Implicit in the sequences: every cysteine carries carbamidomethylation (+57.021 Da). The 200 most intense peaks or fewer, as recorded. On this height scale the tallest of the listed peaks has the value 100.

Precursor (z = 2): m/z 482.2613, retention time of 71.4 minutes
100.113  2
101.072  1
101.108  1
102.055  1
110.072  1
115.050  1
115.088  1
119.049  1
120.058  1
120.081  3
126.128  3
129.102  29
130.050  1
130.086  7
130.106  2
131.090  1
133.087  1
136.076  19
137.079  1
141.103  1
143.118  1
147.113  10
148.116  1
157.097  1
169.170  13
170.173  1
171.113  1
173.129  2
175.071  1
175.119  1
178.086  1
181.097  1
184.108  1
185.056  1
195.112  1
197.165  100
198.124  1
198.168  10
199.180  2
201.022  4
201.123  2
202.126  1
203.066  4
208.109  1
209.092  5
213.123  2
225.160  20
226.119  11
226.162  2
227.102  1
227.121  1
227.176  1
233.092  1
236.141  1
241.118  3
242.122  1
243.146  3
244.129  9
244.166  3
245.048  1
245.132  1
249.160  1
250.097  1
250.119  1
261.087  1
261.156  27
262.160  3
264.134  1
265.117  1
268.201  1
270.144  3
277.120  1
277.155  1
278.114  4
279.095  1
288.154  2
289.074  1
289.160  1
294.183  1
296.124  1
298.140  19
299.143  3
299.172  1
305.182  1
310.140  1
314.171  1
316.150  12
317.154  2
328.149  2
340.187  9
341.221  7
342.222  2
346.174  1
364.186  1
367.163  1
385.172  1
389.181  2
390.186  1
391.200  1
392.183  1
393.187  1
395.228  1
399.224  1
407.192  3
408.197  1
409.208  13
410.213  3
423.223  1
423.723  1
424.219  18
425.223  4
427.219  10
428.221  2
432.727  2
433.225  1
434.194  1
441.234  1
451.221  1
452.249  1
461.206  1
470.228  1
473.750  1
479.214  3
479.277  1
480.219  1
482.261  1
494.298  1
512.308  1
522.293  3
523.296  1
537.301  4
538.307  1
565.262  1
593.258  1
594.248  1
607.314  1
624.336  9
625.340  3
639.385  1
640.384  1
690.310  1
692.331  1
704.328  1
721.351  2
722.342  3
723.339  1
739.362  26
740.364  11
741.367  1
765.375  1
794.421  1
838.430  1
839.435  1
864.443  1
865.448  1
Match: [Delta:H(2)C(2)]-VVDSLYNK
P(correct): 75%
Close rivals: something else, 25%
Fragment annotation: K immonium (101.108); y1-H2O (129.102); y1-NH3 (130.086); y1-H2O isotope (130.106); y1-NH3 isotope (131.090); Y immonium (136.076); Y immonium isotope (137.079); y1 (147.113); y1 isotope (148.116); int(SL-CO) (173.129); int(DS-CO) (175.071); int(DS-H2O) (185.056); a2 (197.165); a2 isotope (198.168); int(SL) (201.123); int(SL) isotope (202.126); int(DS) (203.066); b2 (225.160); b2 isotope (226.162); y2-H2O (243.146); y2-NH3 (244.129); y2-NH3 isotope (245.132); int(LY-CO) (249.160); int(YN-CO) (250.119); y2 (261.156); y2 isotope (262.160); int(LY) (277.155); int(YN) (278.114); int(DSL-H2O) (298.140); int(DSL-H2O) isotope (299.143); int(DSL) (316.150); int(DSL) isotope (317.154); b3 (340.187); int(SLY-H2O) (346.174); int(SLY) (364.186); int(LYN) (391.200); a4 (399.224); y3-NH3 (407.192); y3-NH3 isotope (408.197); b4-H2O (409.208); b4-H2O isotope (410.213); y3 (424.219); y3 isotope (425.223); b4 (427.219); b4 isotope (428.221); parent-NH3^2+ (473.750); int(DSLY) (479.214); int(DSLY) isotope (480.219); parent^2+ (482.261); b5-H2O (522.293); b5-H2O isotope (523.296); y4 (537.301); y4 isotope (538.307); y5-NH3 (607.314); y5 (624.336); y5 isotope (625.340); y6-H2O (721.351); y6-NH3 (722.342); y6 (739.362); y6 isotope (740.364); y6 2nd isotope (741.367); y7 (838.430); y7 isotope (839.435)

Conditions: This sample is of Homo sapiens origin. Digestion protease: trypsin. Instrument used: Q Exactive. Fragmentation used: HCD.